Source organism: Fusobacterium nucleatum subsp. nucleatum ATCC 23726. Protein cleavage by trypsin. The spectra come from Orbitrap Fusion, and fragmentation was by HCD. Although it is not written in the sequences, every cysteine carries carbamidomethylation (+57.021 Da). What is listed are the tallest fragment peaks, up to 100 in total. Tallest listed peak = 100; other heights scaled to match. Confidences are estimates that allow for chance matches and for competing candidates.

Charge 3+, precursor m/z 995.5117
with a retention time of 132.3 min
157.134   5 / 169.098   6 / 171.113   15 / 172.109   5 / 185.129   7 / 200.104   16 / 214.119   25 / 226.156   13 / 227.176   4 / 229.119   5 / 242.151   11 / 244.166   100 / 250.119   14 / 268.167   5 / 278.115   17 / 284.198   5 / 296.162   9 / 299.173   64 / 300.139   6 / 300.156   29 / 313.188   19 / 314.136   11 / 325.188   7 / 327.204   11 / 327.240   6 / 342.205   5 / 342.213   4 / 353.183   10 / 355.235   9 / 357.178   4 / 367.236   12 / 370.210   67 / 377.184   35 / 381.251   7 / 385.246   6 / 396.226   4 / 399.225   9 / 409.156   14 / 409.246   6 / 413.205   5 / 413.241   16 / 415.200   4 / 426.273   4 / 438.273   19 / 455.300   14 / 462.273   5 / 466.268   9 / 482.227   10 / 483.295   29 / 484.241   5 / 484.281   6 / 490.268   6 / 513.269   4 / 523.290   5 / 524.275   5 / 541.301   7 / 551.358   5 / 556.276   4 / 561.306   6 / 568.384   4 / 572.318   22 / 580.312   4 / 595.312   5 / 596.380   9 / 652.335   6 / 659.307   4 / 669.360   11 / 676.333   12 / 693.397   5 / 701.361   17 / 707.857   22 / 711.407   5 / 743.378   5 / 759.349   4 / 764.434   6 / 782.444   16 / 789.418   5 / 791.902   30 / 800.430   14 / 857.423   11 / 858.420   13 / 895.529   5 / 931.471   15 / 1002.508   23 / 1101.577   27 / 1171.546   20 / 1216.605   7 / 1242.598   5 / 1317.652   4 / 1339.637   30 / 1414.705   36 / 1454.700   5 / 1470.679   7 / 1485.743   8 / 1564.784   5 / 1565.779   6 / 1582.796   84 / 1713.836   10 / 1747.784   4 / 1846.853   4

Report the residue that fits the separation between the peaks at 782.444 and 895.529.
The two peaks differ by 113.085; this matches leucine or isoleucine (L/I), residue mass 113.084.

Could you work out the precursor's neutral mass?
It comes to 2983.513 Da, via (m/z − 1.00728) × 3.

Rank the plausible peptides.
GIQALLDAIVNYMPAPTDVAMVEGRDPK
Confidence in the match: near certain

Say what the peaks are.
y2 (244.166); y5 (572.318); y6 (701.361); y7 (800.430); y8 (931.471); y9 (1002.508); y10 (1101.577); y11 (1216.605); y12 (1317.652); y13 (1414.705); y13 2+ (707.857); y14 (1485.743); y14 2+ (743.378); y15 (1582.796); y15 2+ (791.902); y16 (1713.836); y16 2+ (857.423); b2 (171.113); b3 (299.173); b4 (370.210); b5 (483.295); b6 (596.380); b7 (711.407); b8 (782.444); b9 (895.529); y2-H2O (226.156); y15-H2O (1564.784); y15-NH3 (1565.779); b4-NH3 (353.183); b5-NH3 (466.268); b7-H2O (693.397); b8-H2O (764.434); a4 (342.213); a5 (455.300); a6 (568.384); int(AL-CO) (157.134); int(PA) (169.098); int(QA-CO) (172.109); int(AL) (185.129); int(QA) (200.104); int(VN) (214.119); int(LL) (227.176); int(LD) (229.119); int(IQ) (242.151); int(NY-CO) (250.119); int(NY) (278.115); int(AIV) (284.198); int(MPA) (300.139); int(LDA) (300.156); int(IQA) (313.188); int(PTD) (314.136); int(IVN) (327.204); int(LLD) (342.205); int(VNY) (377.184); int(DAIV) (399.225); int(NYM) (409.156); int(PTDV) (413.205); int(ALLD) (413.241); int(IQAL) (426.273); int(PAPTD) (482.227); int(PTDVA) (484.241); int(IVNY) (490.268)